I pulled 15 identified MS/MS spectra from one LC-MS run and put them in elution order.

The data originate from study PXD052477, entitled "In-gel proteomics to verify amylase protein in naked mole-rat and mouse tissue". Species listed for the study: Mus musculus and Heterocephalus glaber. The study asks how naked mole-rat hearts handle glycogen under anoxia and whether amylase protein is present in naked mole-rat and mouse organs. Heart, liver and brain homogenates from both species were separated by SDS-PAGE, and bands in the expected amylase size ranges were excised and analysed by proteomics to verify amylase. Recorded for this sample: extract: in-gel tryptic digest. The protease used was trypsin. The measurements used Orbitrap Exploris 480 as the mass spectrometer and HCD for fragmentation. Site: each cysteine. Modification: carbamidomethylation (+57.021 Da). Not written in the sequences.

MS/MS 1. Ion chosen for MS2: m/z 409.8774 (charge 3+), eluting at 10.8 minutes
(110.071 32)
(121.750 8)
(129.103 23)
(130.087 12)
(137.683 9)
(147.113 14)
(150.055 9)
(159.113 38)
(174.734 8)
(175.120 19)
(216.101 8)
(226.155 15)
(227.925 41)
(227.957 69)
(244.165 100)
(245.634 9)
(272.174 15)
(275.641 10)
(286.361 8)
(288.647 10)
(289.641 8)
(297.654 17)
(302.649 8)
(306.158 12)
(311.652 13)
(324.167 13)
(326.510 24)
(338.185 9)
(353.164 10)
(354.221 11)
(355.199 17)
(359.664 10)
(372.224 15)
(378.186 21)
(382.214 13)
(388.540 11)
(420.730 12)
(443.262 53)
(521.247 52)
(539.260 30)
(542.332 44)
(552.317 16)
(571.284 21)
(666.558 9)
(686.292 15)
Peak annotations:
imm. H: 110.071
y1-H2O: 129.103
y1-NH3: 130.087
y1: 147.113
a2: 159.113
y2-H2O: 226.155
y2: 244.165
b3-H2O: 306.158
b3: 324.167
y3-NH3: 355.199
y3: 372.224
y4: 443.262
b6-H2O: 521.247
b6: 539.260
y5: 542.332
b7: 686.292
Assignment: SVHGGTM(+15.99)VAQPK
Match confidence: 0.99
Monoisotopic mass: 1226.6078 Da; Mass error: +2.1 ppm; Taxon: Heterocephalus glaber; Observed mass: 1226.610 Da

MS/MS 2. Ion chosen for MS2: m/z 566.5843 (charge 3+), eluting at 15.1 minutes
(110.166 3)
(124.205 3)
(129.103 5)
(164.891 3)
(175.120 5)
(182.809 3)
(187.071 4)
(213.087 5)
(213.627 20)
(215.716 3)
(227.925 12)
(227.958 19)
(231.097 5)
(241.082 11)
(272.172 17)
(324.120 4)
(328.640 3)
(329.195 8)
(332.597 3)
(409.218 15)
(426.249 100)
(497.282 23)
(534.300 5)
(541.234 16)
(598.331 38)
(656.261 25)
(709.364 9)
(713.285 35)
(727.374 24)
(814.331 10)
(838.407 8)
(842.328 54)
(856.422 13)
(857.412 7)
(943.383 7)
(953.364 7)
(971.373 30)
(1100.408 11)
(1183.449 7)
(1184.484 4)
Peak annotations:
y1: 175.120
internal GE: 187.071
internal PD: 213.087
y4++: 213.627
internal ET: 231.097
y2: 272.172
b6++: 328.640
y3: 329.195
y4-NH3: 409.218
y4: 426.249
y5: 497.282
b5: 541.234
y6: 598.331
b6: 656.261
y7-H2O: 709.364
b7: 713.285
y7: 727.374
a8: 814.331
y8-H2O: 838.407
b8: 842.328
y8: 856.422
a9: 943.383
b9-H2O: 953.364
b9: 971.373
b10: 1100.408
b11-H2O: 1183.449
Assignment: RGPDDDGEEETAPGPR
Match confidence: 0.99
Monoisotopic mass: 1696.7289 Da; Mass error: +1.3 ppm; Taxon: Mus musculus; Observed mass: 1696.731 Da

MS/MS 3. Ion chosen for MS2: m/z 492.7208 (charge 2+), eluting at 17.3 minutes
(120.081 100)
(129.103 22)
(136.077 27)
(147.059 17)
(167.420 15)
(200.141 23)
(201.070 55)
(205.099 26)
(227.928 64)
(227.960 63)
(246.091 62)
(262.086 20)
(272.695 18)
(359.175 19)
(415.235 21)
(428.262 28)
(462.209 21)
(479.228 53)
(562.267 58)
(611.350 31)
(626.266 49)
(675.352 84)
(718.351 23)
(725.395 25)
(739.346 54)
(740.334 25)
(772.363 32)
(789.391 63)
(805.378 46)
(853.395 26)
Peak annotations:
y1-H2O: 129.103
y2-H2O: 200.141
b2: 246.091
b3: 359.175
y4: 479.228
y5-CH4SO: 562.267
y5: 626.266
y6-CH4SO: 675.352
y6: 739.346
y7-CH4SO: 789.391
y7: 853.395
Assignment: MNLM(+15.99)NM(+15.99)AK
Match confidence: 0.99
Monoisotopic mass: 983.4238 Da; Mass error: +3.2 ppm; Observed mass: 983.427 Da

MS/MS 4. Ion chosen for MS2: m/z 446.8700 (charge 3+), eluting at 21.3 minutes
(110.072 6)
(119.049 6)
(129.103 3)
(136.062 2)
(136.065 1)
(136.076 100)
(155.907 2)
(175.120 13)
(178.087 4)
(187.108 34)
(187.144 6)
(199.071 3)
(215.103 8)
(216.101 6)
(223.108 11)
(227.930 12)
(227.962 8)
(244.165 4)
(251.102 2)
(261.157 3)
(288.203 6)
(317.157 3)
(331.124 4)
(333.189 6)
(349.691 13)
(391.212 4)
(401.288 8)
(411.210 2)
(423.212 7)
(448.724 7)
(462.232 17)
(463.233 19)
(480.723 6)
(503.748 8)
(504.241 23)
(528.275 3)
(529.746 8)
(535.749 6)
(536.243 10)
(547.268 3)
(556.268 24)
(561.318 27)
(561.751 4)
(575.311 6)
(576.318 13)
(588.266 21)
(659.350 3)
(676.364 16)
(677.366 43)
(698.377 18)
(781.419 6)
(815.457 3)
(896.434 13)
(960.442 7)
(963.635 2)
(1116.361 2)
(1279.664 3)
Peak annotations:
imm. H: 110.072
imm. Y: 136.076
y1: 175.120
a2: 223.108
b2: 251.102
y2: 288.203
internal SQD: 331.124
y5++: 349.691
y6-CH4SO++: 391.212
y3: 401.288
y6++: 423.212
y7-CH4SO++: 448.724
y7++: 480.723
y8-H2O++: 535.749
y8-NH3++: 536.243
y9-CH4SO++: 556.268
y4: 561.318
y9++: 588.266
y5: 698.377
y6-CH4SO: 781.419
y7: 960.442
Assignment: YSQDM(+15.99)HCLIR
Match confidence: 0.99
Monoisotopic mass: 1337.5856 Da; Mass error: +1.9 ppm; Observed mass: 1337.588 Da
Another precursor seems to contribute: DVTLEASR [z=2] - b2 215.103, y3 333.189, y4 462.232, y5 575.311, y6 676.364

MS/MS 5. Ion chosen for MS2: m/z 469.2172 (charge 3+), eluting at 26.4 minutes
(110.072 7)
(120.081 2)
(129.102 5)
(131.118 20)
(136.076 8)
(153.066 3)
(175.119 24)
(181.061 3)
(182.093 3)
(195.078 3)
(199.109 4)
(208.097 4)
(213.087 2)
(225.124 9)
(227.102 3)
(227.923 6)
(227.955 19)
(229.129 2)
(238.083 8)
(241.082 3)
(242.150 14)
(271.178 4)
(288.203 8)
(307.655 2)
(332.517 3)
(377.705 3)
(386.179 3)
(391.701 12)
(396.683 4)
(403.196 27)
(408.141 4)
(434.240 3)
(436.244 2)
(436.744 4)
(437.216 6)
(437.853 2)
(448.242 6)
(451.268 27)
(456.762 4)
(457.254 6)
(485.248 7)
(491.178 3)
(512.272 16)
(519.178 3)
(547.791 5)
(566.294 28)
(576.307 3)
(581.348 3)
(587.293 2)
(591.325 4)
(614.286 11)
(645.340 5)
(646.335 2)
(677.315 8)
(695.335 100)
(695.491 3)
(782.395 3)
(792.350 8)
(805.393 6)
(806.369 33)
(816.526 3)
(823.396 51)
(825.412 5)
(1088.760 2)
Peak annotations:
imm. F: 120.081
y1: 175.119
b4: 386.179
y6++: 396.683
y3: 437.216
a5: 457.254
b5: 485.248
b6: 614.286
y6: 792.350
Assignment: DGRGVEPEEFDR
Match confidence: 0.90
Monoisotopic mass: 1404.6270 Da; Mass error: +2.0 ppm; Taxon: Mus musculus; Observed mass: 1404.630 Da
Another precursor seems to contribute: IQEDYLR [z=2] - b2 242.150, y2 288.203, y3 451.268, y4 566.294, y5 695.335, y6 823.396

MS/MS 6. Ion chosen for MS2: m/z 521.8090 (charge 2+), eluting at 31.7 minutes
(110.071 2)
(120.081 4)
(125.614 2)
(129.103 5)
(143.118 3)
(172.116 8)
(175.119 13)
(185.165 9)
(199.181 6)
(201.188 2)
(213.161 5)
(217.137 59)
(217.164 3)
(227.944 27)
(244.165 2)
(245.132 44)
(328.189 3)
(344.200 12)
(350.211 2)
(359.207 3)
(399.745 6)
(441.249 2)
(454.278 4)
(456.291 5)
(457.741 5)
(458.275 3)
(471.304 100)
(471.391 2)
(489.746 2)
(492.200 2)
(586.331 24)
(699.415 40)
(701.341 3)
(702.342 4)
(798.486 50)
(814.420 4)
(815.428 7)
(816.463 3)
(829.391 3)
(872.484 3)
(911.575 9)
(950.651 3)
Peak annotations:
y1: 175.119
internal LV-CO: 185.165
internal LV: 213.161
a2: 217.137
b2: 245.132
internal VID: 328.189
b3: 344.200
y6++: 350.211
y7++: 399.745
y4-NH3: 454.278
y8++: 456.291
y4: 471.304
y5: 586.331
y6: 699.415
y7: 798.486
y8: 911.575
Assignment: MLVIDPAKR
Match confidence: 0.99
Monoisotopic mass: 1041.6005 Da; Mass error: +2.8 ppm; Observed mass: 1041.603 Da

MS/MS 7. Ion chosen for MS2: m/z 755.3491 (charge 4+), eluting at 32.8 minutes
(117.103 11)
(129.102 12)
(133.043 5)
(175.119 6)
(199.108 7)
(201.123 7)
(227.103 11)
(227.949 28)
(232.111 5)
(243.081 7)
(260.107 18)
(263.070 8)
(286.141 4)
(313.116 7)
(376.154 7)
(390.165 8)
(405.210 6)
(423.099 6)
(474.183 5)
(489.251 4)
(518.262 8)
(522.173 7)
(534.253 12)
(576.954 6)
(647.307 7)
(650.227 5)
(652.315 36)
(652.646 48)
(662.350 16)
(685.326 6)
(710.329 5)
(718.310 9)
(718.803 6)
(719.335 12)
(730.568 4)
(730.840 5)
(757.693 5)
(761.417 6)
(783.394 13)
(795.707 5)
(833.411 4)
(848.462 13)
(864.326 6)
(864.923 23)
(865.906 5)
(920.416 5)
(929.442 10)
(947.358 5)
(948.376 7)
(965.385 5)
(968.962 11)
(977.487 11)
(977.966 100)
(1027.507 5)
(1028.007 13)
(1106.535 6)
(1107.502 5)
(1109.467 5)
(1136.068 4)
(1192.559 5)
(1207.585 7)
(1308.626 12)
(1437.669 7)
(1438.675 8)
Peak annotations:
imm. C(cam): 133.043
y1: 175.119
internal PE-CO: 199.108
internal TV: 201.123
internal PE: 227.103
a2: 232.111
b2: 260.107
internal M(+15.99)D: 263.070
internal M(+15.99)DL: 376.154
internal PEY: 390.165
y3: 405.210
internal CM(+15.99)D: 423.099
y8++: 489.251
internal PEYK: 518.262
b4: 522.173
y4: 534.253
y14+++: 576.954
internal PEYKE: 647.307
y16+++: 652.315
y16+++ iso1: 652.646
y5: 662.350
y17+++: 685.326
y12-H2O++: 710.329
y12++: 719.335
y6: 761.417
y13++: 783.394
y7: 848.462
b7: 864.326
y14++: 864.923
y23+++: 920.416
y15++: 929.442
b8-H2O: 947.358
b8: 965.385
y16-H2O++: 968.962
y8: 977.487
y16++: 977.966
y17++: 1027.507
y9: 1106.535
y20++: 1192.559
y10: 1207.585
y11: 1308.626
y12: 1437.669
y12 iso1: 1438.675
Assignment: VCM(+15.99)DLNDTVPEYKETTEESVKETER
Match confidence: 0.99
Monoisotopic mass: 3017.3482 Da; Mass error: +6.3 ppm; Observed mass: 3017.367 Da

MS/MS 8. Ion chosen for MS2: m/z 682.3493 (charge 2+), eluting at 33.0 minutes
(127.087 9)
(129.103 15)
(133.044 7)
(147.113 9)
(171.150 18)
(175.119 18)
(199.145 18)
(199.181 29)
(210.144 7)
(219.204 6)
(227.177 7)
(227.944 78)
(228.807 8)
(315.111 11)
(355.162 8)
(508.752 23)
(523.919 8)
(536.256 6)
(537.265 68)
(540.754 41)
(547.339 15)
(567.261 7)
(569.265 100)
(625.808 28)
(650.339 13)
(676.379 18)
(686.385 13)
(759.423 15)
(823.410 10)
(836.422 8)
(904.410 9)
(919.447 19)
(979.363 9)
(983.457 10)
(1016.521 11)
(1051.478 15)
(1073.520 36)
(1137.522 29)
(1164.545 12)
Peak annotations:
imm. C(cam): 133.044
y1: 175.119
a2: 199.181
b2: 227.177
internal GPC: 315.111
y8-CH4SO++: 508.752
y9-CH4SO++: 537.265
y8++: 540.754
y4: 547.339
y9++: 569.265
y10++: 625.808
y5: 676.379
y6-CH4SO: 759.423
y6: 823.410
y7-CH4SO: 919.447
y7: 983.457
y9-CH4SO: 1073.520
y9: 1137.522
Assignment: LLGPCM(+15.99)EIMKR
Match confidence: 0.99
Monoisotopic mass: 1362.6822 Da; Mass error: +1.4 ppm; Observed mass: 1362.684 Da

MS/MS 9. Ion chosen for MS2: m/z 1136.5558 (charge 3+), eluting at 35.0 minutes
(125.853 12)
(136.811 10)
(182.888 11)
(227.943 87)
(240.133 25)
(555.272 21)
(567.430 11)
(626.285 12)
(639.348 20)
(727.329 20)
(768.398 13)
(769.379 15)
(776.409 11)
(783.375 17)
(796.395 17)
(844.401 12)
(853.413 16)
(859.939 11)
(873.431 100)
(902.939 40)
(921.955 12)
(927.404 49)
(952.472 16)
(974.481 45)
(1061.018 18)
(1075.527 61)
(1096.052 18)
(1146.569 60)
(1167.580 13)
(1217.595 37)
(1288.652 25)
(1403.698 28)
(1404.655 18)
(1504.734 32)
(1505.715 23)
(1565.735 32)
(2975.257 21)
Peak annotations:
internal PAA: 240.133
internal PKQADV: 639.348
b15++: 783.375
y9: 873.431
b18++: 902.939
y20++: 921.955
b9: 927.404
b19++: 952.472
y10: 974.481
y11: 1075.527
y12: 1146.569
y13: 1217.595
y14: 1288.652
b15: 1565.735
Assignment: AEDGPAKEEPKQADVPAAVTDAAATTPAAEDAATK
Match confidence: 0.90
Monoisotopic mass: 3406.6376 Da; Mass error: +2.3 ppm; Taxon: Mus musculus; Observed mass: 3406.646 Da

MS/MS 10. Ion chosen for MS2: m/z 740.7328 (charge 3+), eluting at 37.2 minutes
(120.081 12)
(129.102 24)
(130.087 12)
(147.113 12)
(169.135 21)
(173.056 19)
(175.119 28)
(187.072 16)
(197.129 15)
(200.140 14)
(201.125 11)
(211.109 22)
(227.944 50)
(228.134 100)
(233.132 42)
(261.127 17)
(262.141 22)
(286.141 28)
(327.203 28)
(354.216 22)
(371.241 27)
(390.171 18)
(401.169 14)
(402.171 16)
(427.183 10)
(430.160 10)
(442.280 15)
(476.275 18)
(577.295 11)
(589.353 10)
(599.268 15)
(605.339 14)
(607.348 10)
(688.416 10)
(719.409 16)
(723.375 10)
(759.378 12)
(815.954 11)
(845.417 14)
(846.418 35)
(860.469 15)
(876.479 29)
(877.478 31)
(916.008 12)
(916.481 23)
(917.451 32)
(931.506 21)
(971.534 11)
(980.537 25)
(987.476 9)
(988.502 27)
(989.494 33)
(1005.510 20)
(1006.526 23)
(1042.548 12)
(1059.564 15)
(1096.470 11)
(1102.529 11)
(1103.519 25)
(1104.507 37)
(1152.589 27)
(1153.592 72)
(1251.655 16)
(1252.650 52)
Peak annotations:
y1-H2O: 129.102
y1-NH3: 130.087
y1: 147.113
b2-CH4SO: 197.129
a2: 233.132
b2: 261.127
y2: 262.141
b3: 390.171
y4: 476.275
y5: 589.353
y6: 688.416
y15++: 815.954
y8: 860.469
y17++: 916.008
y9: 931.506
y18-H2O++: 971.534
y18++: 980.537
y10-NH3: 1042.548
y10: 1059.564
Assignment: M(+15.99)IESLTKDKVQAGDVITIDK
Match confidence: 0.99
Monoisotopic mass: 2219.1719 Da; Mass error: +2.1 ppm; Observed mass: 2219.177 Da

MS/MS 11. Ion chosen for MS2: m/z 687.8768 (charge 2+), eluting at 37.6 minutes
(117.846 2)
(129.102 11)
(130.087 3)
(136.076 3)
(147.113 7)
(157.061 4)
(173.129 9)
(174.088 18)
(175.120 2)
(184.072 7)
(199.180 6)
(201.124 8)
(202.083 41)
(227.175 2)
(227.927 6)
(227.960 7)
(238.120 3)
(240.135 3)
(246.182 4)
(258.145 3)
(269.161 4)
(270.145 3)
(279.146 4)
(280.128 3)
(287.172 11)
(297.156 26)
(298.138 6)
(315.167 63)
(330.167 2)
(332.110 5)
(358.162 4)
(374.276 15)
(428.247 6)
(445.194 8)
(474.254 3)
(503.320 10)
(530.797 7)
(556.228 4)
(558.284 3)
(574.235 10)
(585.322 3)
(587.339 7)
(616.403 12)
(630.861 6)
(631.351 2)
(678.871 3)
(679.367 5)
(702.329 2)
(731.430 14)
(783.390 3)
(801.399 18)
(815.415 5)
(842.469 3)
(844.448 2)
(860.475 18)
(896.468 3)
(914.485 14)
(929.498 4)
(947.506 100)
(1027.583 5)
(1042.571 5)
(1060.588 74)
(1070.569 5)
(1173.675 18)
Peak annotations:
y1-H2O: 129.102
y1-NH3: 130.087
y1: 147.113
internal SL-CO: 173.129
a2: 174.088
b2-H2O: 184.072
internal LL-CO: 199.180
internal SL: 201.124
b2: 202.083
internal LL: 227.175
internal EK-H2O: 240.135
y2: 246.182
internal EK: 258.145
a3: 287.172
b3-H2O: 297.156
b3-NH3: 298.138
b3: 315.167
internal LSE: 330.167
internal SED: 332.110
internal EDL: 358.162
y3: 374.276
b4: 428.247
internal LSED: 445.194
y8++: 474.254
y4: 503.320
y9++: 530.797
y10++: 587.339
y5: 616.403
y11++: 630.861
precursor-H2O++: 678.871
precursor-NH3++: 679.367
y6: 731.430
y7-H2O: 842.469
y7: 860.475
y8-H2O: 929.498
y8: 947.506
y9-H2O: 1042.571
y9: 1060.588
y10: 1173.675
Assignment: NSLLSEDLEKVK
Match confidence: 0.99
Monoisotopic mass: 1373.7402 Da; Mass error: -0.8 ppm; Observed mass: 1373.739 Da

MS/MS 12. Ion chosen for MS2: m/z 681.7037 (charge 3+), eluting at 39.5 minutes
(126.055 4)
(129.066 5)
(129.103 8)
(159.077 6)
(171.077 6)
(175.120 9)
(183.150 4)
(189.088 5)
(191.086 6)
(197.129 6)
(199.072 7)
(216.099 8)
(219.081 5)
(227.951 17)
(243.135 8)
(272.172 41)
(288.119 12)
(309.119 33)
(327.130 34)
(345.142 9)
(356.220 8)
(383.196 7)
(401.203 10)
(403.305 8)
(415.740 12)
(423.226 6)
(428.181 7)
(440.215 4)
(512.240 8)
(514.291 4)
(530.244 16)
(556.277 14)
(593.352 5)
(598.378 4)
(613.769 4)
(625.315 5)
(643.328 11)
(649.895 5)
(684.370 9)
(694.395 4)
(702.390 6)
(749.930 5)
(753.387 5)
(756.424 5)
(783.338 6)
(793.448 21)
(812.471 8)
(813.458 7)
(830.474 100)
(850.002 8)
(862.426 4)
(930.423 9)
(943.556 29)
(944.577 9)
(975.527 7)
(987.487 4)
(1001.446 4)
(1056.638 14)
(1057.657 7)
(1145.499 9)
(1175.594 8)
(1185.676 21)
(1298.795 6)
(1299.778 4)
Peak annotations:
y1-H2O: 129.103
internal SA: 159.077
a2: 189.088
b2-H2O: 199.072
internal SQ: 216.099
internal EI: 243.135
internal SAE: 288.119
b3-H2O: 327.130
b3: 345.142
internal IEL: 356.220
internal ISAE: 401.203
y3: 403.305
y7++: 415.740
internal PTND: 428.181
b4-H2O: 440.215
internal PTNDK: 556.277
y10++: 593.352
y11++: 649.895
internal PTNDKK: 684.370
y13++: 749.930
y14++: 793.448
y7-H2O: 812.471
y7-NH3: 813.458
y7: 830.474
y15++: 850.002
y8: 943.556
y9: 1056.638
y10: 1185.676
Assignment: ESQISAEIELLPTNDKKK
Match confidence: 0.99
Monoisotopic mass: 2042.0895 Da; Mass error: -0.1 ppm; Observed mass: 2042.089 Da

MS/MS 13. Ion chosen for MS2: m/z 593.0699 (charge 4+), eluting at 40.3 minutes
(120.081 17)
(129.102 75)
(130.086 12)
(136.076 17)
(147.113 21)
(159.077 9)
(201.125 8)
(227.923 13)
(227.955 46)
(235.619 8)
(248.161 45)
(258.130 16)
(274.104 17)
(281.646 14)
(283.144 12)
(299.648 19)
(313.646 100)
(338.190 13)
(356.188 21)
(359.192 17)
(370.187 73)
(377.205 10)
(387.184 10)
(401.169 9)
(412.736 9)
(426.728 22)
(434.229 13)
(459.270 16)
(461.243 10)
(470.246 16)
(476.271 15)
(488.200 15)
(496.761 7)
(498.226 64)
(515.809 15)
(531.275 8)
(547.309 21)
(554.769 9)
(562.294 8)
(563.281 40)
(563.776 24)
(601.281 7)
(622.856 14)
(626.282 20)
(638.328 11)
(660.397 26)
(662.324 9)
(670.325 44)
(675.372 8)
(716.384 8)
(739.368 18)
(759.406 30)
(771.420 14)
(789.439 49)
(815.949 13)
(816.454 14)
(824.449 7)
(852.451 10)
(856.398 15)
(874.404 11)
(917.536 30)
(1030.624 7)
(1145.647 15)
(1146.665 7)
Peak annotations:
y1-H2O: 129.102
y1-NH3: 130.086
y1: 147.113
internal SA: 159.077
internal LS: 201.125
y2: 248.161
internal SAD: 274.104
b5++: 313.646
y3-H2O: 359.192
b6++: 370.187
y3: 377.205
internal ADVD: 401.169
b7++: 426.728
b4-CH4SO: 434.229
y8++: 459.270
b8-H2O++: 461.243
b8++: 470.246
y4: 476.271
b9-H2O++: 496.761
b4: 498.226
y9++: 515.809
y5: 547.309
b10-NH3++: 554.769
b10++: 563.281
y11++: 622.856
b5: 626.282
y6: 660.397
b12++: 670.325
b6-CH4SO: 675.372
b6: 739.368
y14++: 759.406
y7-H2O: 771.420
y7: 789.439
y15++: 815.949
y15++ iso1: 816.454
b7: 852.451
y8: 917.536
y9: 1030.624
y10: 1145.647
Assignment: M(+15.99)RGHQLLSADVDIKELAVETK
Match confidence: 0.99
Monoisotopic mass: 2368.2420 Da; Mass error: +3.6 ppm; Taxon: Mus musculus; Observed mass: 2368.250 Da

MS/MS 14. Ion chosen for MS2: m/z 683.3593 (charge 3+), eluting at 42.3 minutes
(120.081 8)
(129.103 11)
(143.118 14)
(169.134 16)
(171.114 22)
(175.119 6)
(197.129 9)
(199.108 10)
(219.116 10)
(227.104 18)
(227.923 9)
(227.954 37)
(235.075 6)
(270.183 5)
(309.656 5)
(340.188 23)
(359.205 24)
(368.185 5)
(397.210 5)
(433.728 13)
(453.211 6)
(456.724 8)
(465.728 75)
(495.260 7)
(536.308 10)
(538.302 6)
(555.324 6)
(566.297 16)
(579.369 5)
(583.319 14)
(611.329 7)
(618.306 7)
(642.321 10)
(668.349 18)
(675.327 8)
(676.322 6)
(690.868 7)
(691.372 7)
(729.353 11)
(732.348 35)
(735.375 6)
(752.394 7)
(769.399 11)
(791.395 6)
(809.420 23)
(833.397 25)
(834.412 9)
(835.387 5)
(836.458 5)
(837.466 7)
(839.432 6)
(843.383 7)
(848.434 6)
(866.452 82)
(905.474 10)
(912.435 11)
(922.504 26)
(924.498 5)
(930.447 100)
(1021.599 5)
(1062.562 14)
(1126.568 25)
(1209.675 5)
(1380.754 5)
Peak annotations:
a2: 143.118
internal PV-CO: 169.134
b2: 171.114
y1: 175.119
internal PV: 197.129
internal PT: 199.108
internal PE: 227.104
b3: 270.183
y6++: 309.656
internal PEL: 340.188
y10-CH4SO++: 433.728
y10-H2O++: 456.724
y10++: 465.728
b6-NH3: 495.260
internal PELPV: 536.308
a7: 555.324
b7-NH3: 566.297
b7: 583.319
y13-H2O++: 611.329
y6: 618.306
y8-CH4SO: 668.349
y7: 675.327
y8: 732.348
y9-CH4SO: 769.399
b9: 809.420
y9: 833.397
y10-CH4SO: 866.452
b10-NH3: 905.474
y10-H2O: 912.435
b10: 922.504
y10: 930.447
y12: 1126.568
Assignment: GIVNGAAPELPVPTGGPM(+15.99)AGAR
Match confidence: 0.99
Monoisotopic mass: 2047.0521 Da; Mass error: +2.0 ppm; Taxon: Mus musculus; Observed mass: 2047.056 Da

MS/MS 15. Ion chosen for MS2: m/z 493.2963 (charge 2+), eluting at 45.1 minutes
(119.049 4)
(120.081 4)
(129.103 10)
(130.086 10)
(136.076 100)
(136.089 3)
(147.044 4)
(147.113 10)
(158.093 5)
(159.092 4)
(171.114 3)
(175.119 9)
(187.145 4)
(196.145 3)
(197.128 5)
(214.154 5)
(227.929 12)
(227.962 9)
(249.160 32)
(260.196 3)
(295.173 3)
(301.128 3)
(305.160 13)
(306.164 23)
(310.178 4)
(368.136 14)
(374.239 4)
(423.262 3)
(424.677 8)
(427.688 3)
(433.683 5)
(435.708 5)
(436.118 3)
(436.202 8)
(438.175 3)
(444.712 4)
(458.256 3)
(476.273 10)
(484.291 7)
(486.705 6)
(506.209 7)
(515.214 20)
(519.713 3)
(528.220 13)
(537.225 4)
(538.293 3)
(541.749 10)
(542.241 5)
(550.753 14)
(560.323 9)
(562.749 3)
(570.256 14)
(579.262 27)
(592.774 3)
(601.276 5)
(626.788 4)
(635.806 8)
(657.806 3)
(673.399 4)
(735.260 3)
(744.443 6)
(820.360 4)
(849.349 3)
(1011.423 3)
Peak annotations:
y1-H2O: 129.103
y1-NH3: 130.086
y1: 147.113
imm. W: 159.092
a2: 214.154
y2: 260.196
b3-H2O: 295.173
y3: 374.239
precursor-H2O++: 484.291
y4: 560.323
y5: 673.399
y6: 744.443
Assignment: QLALWNLK
Match confidence: 0.90
Monoisotopic mass: 984.5757 Da; Mass error: +2.4 ppm; Observed mass: 984.578 Da